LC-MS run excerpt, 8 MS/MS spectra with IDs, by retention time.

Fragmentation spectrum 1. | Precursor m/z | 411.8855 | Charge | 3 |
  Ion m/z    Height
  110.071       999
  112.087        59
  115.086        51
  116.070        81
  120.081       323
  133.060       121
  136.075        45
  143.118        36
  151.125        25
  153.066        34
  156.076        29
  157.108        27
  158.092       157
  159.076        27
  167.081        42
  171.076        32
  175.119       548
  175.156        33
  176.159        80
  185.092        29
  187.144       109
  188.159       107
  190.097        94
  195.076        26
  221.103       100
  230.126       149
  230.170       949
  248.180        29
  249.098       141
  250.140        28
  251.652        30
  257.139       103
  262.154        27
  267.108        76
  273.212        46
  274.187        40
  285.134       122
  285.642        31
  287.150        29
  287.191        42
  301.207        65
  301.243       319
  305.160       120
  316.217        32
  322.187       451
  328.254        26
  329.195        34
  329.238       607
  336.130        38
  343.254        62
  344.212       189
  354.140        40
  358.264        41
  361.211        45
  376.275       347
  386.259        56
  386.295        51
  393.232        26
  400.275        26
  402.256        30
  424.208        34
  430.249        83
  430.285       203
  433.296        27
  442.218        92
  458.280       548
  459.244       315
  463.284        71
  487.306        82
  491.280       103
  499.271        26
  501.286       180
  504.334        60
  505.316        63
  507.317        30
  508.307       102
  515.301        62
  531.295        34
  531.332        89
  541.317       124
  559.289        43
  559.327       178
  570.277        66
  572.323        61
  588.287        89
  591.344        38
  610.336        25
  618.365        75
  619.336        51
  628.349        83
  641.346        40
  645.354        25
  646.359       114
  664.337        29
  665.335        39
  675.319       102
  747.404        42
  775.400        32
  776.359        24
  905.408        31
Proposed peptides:
- [TMT6plex]-VETSEHFR (prob. 99%)
Chemical formula: C51[13C]4H85N14[15N]O17
Matched intensity: 67%
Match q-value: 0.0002
Taxon: Homo sapiens
Measured neutral mass: 1232.635 Da
Peaks accounted for:
ion	m/z
immonium H	110.07
cleaved tag	230.17
b1	329.24
y1	175.12
b2	458.28
y2	322.19
immonium F	120.08
a1	301.24
y3	459.24
a2	430.29
b3	559.33
y1-NH3	158.09
y3(2+)	230.13
EH-H2O internal	249.10
b3-H2O	541.32
HF internal	285.13
y2-NH3	305.16
b4	646.36
HF-CO internal	257.14
y5	675.32
y3-NH3	442.22
a3	531.33
y4	588.29
b4-H2O	628.35
EH internal	267.11
a4	618.37
y4-H2O	570.28
immonium R-NH3	112.09
a5	747.40
SEH internal	354.14
SEH-H2O internal	336.13
b5	775.40
y7	905.41
y4-H2O(2+)	285.64
y1-H2O	157.11

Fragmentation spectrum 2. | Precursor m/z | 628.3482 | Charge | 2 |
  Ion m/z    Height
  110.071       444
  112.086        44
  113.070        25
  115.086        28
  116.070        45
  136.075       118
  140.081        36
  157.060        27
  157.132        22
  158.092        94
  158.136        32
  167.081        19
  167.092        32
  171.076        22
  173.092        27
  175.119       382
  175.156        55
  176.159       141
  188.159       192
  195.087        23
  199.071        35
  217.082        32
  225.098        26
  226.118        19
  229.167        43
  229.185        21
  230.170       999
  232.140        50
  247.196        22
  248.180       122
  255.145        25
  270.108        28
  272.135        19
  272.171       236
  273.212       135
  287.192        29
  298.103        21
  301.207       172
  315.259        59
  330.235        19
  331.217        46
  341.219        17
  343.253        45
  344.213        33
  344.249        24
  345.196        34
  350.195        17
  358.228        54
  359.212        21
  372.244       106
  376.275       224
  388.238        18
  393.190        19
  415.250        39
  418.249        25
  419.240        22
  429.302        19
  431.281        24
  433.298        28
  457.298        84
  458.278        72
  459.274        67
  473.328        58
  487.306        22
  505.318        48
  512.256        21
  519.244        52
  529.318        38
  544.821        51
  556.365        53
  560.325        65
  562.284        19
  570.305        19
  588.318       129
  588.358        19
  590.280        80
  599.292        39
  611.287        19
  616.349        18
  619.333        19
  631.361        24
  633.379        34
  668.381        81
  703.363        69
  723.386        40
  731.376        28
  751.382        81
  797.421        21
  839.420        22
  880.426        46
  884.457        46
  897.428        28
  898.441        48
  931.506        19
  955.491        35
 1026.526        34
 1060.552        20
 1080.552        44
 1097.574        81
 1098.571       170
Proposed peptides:
- [TMT6plex]-AASEYEK[TMT6plex] (prob. 99%)
Chemical formula: C50[13C]8H92N10[15N]2O18
Matched intensity: 37%
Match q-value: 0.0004
Taxon: Homo sapiens
Measured neutral mass: 1254.682 Da
Peaks accounted for:
ion	m/z
cleaved tag	230.17
y1	376.28
b1	301.21
a1	273.21
b4	588.32
immonium Y	136.08
b2	372.24
y3	668.38
b5	751.38
b3	459.27
a4	560.33
y2	505.32
y5	884.46
b6	880.43
a5	723.39
y6	955.49
a2	344.25
a3	431.28
y2-H2O	487.31
y4	797.42
b4-H2O	570.31

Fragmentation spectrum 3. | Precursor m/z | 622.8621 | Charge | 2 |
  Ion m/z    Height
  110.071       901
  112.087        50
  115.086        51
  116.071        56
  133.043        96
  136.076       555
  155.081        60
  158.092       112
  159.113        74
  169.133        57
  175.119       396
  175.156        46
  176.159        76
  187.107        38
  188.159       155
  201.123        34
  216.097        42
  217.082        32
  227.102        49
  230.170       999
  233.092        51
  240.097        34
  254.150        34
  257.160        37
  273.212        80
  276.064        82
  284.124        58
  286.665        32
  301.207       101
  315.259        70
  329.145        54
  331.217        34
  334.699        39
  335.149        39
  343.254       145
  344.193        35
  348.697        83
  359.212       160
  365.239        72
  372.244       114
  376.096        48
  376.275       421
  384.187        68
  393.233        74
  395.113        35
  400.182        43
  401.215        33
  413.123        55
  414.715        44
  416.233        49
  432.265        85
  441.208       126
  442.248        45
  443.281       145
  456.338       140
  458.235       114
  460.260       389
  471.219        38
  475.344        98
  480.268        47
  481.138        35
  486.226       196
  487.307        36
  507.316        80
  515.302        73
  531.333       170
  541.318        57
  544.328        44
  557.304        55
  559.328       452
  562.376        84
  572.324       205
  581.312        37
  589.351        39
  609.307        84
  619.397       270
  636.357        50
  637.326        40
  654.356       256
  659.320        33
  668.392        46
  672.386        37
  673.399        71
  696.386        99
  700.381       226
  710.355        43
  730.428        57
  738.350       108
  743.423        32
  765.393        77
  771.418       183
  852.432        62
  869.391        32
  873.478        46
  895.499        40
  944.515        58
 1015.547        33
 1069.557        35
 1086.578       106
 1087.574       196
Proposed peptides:
- [TMT6plex]-AAAEQAISVR (prob. 99%)
Chemical formula: C50[13C]4H94N15[15N]O17
Matched intensity: 27%
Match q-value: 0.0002
Taxon: Homo sapiens
Measured neutral mass: 1243.710 Da
Peaks accounted for:
ion	m/z
cleaved tag	230.17
y1	175.12
b5	700.38
b4	572.32
b6	771.42
b3	443.28
b2	372.24
y1-NH3	158.09
b1	301.21
a1	273.21
y6	673.40
y9	944.52
immonium R-NH3	112.09
y8	873.48
a4	544.33
y2-NH3	257.16
a5	672.39
y3-NH3	344.19
a6	743.42

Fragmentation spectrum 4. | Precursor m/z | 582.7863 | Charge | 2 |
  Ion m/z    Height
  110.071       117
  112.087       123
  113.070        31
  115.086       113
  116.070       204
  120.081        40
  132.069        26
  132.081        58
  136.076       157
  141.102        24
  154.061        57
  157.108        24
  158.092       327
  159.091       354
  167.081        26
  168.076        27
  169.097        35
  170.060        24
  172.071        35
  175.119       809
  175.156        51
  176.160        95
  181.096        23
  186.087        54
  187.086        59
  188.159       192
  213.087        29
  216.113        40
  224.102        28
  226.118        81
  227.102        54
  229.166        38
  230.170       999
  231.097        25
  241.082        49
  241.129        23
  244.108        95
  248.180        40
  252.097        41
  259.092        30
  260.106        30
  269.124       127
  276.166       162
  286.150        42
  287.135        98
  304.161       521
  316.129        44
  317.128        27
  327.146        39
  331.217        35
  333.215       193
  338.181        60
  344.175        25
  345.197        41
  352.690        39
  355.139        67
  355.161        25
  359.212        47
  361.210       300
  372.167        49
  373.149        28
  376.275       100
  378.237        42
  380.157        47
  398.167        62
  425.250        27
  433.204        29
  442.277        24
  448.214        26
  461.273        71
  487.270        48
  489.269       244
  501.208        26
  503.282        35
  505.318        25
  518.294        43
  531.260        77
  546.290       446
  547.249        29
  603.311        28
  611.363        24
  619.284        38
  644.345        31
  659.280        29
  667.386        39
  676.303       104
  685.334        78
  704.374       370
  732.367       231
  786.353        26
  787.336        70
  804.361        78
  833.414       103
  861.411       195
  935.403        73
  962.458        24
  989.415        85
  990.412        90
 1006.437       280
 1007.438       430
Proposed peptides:
- [TMT6plex]-MQGWEER (prob. 99%)
Chemical formula: C47[13C]4H78N13[15N]O15S
Matched intensity: 61%
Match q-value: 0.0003
Taxon: Homo sapiens
Measured neutral mass: 1163.558 Da
Peaks accounted for:
ion	m/z
cleaved tag	230.17
y1	175.12
y2	304.16
b3	546.29
a4	704.37
immonium W	159.09
y1-NH3	158.09
b1	361.21
b2	489.27
b4	732.37
b5	861.41
a1	333.22
immonium R-NH3	112.09
y5	676.30
a5	833.41
y2-NH3	287.14
GW internal	244.11
y6	804.36
a2	461.27
y6-NH3	787.34
GWE-H2O internal	355.14
QG internal	186.09
EE-H2O internal	241.08
QGW internal	372.17
WE internal	316.13
a3	518.29
y2-H2O	286.15
GW-CO internal	216.11
y4	619.28
EE internal	259.09
y3	433.20
y5-NH3	659.28
GWE internal	373.15
y6-H2O	786.35
QGWE internal	501.21
EE-CO internal	231.10
y1-H2O	157.11

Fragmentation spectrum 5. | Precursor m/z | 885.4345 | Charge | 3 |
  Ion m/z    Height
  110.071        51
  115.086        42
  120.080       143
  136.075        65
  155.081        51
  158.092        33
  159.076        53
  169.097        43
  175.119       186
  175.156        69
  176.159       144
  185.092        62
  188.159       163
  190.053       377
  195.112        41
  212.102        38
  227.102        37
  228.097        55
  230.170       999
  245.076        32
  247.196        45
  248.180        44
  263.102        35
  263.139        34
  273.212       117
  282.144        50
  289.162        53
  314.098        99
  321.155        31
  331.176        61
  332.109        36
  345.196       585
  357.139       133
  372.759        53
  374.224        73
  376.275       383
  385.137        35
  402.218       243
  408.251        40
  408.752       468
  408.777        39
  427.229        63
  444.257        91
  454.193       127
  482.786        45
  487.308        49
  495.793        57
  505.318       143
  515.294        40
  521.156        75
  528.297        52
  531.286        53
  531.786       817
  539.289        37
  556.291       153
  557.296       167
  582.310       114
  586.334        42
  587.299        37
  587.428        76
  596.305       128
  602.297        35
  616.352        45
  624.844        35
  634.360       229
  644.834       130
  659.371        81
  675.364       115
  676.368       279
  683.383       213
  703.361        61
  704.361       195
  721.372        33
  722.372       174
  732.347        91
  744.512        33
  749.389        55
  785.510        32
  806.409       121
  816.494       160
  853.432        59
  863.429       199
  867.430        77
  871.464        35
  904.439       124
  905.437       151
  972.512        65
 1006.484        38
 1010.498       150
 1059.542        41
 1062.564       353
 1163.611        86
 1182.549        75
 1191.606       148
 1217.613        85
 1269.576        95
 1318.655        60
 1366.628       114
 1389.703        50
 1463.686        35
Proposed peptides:
- [TMT6plex]-K[TMT6plex]NDMDEPPSGDFGGDEEK[TMT6plex] (prob. 99%)
Chemical formula: C104[13C]12H179N24[15N]3O41S
Matched intensity: 48%
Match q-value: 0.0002
Taxon: Homo sapiens
Measured neutral mass: 2653.282 Da
Peaks accounted for:
ion	m/z
cleaved tag	230.17
b5(2+)	531.79
b3(2+)	408.75
y1	376.28
b5	1062.56
y3	634.36
y6	863.43
b3	816.49
y7	1010.50
b6	1191.61
immonium F	120.08
y2	505.32
PSGD internal	357.14
b7(2+)	644.83
b6(2+)	596.31
PPSGD internal	454.19
y5	806.41
y11	1366.63
y10	1269.58
y12(2+)	732.35
a6	1163.61
b1	587.43
y9	1182.55
y4	749.39
PPS internal	282.14
y2-H2O	487.31
y3-H2O	616.35
b6-H2O(2+)	587.30
y12	1463.69

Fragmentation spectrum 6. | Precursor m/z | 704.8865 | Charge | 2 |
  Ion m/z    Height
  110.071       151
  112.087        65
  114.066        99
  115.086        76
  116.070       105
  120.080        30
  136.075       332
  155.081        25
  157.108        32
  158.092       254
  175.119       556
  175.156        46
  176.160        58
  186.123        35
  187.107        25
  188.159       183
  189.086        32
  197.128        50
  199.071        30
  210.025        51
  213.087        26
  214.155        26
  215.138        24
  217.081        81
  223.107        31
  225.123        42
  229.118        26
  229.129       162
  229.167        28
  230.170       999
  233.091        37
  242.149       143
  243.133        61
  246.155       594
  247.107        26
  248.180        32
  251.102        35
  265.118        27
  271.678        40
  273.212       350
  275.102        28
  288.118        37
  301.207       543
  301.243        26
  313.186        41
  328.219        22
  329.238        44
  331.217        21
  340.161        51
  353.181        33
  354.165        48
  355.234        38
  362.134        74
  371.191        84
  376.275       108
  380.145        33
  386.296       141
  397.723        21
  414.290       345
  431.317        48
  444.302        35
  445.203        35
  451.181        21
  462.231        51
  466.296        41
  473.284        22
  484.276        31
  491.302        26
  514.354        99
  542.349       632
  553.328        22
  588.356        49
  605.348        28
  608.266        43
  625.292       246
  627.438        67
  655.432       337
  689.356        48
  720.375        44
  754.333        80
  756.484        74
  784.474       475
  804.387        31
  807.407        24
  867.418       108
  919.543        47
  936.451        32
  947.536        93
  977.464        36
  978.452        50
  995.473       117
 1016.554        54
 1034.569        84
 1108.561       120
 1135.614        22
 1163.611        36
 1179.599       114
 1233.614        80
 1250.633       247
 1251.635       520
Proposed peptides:
- [TMT6plex]-AIQLEYSEAR (prob. 99%)
Chemical formula: C59[13C]4H102N15[15N]O20
Matched intensity: 73%
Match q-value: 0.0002
Taxon: Homo sapiens
Measured neutral mass: 1407.758 Da
Peaks accounted for:
ion	m/z
cleaved tag	230.17
b3	542.35
y2	246.16
y1	175.12
b1	301.21
b5	784.47
a1	273.21
b2	414.29
b4	655.43
immonium Y	136.08
y1-NH3	158.09
y5	625.29
y2-NH3	229.13
IQ internal	242.15
a2	386.30
y9	1108.56
y8	995.47
y7	867.42
a3	514.35
b6	947.54
QLE internal	371.19
b7	1034.57
SE internal	217.08
y6	754.33
EYS-H2O internal	362.13
a5	756.48
a4	627.44
immonium R-NH3	112.09
LE internal	243.13
b7-H2O	1016.55
y4	462.23
y8-NH3	978.45
a6	919.54
y5-NH3	608.27
LE-H2O internal	225.12
IQL internal	355.23
SEA internal	288.12
YS-H2O internal	233.09
b8	1163.61
y8-H2O	977.46
y4-NH3	445.20
YS internal	251.10
EYS internal	380.15
QLE-H2O internal	353.18
SE-CO internal	189.09
y1-H2O	157.11
YS-CO internal	223.11
IQLE internal	484.28
SE-H2O internal	199.07
IQ-CO internal	214.16
LE-CO internal	215.14
a8	1135.61
YSEA internal	451.18

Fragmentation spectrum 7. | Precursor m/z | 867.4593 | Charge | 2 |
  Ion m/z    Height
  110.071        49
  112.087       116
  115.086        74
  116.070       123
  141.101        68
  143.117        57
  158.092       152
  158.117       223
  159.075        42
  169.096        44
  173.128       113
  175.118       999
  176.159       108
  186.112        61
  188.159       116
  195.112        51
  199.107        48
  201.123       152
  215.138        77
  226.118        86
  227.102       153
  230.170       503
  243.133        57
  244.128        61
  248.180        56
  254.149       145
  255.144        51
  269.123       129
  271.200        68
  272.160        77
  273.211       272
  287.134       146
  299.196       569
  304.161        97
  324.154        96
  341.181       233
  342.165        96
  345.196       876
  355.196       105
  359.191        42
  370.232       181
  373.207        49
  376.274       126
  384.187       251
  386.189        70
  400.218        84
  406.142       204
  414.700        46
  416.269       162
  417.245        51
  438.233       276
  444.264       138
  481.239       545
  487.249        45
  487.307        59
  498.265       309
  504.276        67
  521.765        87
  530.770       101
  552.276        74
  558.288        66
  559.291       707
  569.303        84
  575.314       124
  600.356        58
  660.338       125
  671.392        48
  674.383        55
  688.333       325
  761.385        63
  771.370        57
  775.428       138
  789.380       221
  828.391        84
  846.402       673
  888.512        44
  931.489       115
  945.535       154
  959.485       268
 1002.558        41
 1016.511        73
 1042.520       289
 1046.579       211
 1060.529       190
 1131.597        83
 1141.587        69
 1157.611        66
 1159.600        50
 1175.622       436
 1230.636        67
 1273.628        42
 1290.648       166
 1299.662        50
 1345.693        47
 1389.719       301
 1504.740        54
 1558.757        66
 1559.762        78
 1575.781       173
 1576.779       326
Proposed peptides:
- [TMT6plex]-DVDETGITVASLER (prob. 99%)
Chemical formula: C70[13C]4H125N18[15N]O28
Matched intensity: 59%
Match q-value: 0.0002
Taxon: Homo sapiens
Measured neutral mass: 1732.904 Da
Peaks accounted for:
ion	m/z
y1	175.12
b1	345.20
b3	559.29
b6	846.40
cleaved tag	230.17
y11	1175.62
b4	688.33
y13	1389.72
b8-H2O	1042.52
b7	959.49
b5	789.38
y10	1046.58
b8	1060.53
y12	1290.65
a2	416.27
y9	945.54
TV internal	201.12
y1-NH3	158.09
y2-NH3	287.13
TGI-H2O internal	254.15
y7	775.43
b2	444.26
a4	660.34
y5	575.31
immonium R-NH3	112.09
a7	931.49
TV-CO internal	173.13
y2	304.16
y3-NH3	400.22
b6-H2O	828.39
IT internal	215.14
TGI internal	272.16
b9-H2O	1141.59
y4	504.28
b10	1230.64
y5-NH3	558.29
y11-H2O	1157.61
a5	761.39
b5-H2O	771.37
LE internal	243.13
y6	674.38
y3	417.25
b9	1159.60
b11-H2O	1299.66
TGIT internal	373.21
y4-NH3	487.25
y8	888.51
y12-NH3	1273.63
TVAS internal	359.19
TG internal	159.08

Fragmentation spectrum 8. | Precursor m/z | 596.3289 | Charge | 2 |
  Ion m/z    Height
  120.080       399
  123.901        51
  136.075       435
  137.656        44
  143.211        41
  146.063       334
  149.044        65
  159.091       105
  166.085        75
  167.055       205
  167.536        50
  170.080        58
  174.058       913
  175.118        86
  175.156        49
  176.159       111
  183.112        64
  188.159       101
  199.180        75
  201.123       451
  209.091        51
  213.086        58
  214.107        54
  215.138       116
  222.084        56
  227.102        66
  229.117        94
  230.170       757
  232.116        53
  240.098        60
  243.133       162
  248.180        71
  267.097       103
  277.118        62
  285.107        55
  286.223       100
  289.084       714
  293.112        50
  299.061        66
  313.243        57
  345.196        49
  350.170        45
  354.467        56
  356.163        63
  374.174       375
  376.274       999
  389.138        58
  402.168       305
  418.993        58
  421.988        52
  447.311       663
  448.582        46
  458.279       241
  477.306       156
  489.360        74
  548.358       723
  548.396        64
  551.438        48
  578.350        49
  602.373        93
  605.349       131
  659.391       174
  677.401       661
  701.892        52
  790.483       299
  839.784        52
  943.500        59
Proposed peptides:
- [Acetyl]-MDIIETAK[TMT6plex] (prob. 99%)
Chemical formula: C49[13C]4H91N10[15N]O17S
Matched intensity: 64%
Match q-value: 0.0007
Taxon: Homo sapiens
Measured neutral mass: 1190.643 Da
Peaks accounted for:
ion	m/z
y1	376.27
b1	174.06
cleaved tag	230.17
y3	548.36
b2	289.08
y2	447.31
y4	677.40
DI-CO internal	201.12
a3	374.17
a1	146.06
b3	402.17
y5	790.48
y4-H2O	659.39
IE internal	243.13
IE-CO internal	215.14
DI internal	229.12

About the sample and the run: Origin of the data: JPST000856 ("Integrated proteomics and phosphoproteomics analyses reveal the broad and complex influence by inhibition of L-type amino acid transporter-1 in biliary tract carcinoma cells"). The sample analysed here came from Homo sapiens. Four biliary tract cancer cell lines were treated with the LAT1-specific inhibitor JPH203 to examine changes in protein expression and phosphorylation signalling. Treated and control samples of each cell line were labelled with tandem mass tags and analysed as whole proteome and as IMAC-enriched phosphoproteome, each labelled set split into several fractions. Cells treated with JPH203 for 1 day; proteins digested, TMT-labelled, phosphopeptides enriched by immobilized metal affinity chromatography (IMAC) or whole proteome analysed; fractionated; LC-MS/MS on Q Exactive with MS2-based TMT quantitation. Conditions of this sample: strain: KKU-213; material: biliary tract cancer cells; extract: whole proteome. Protease: trypsin. Analysis was carried out on Q Exactive.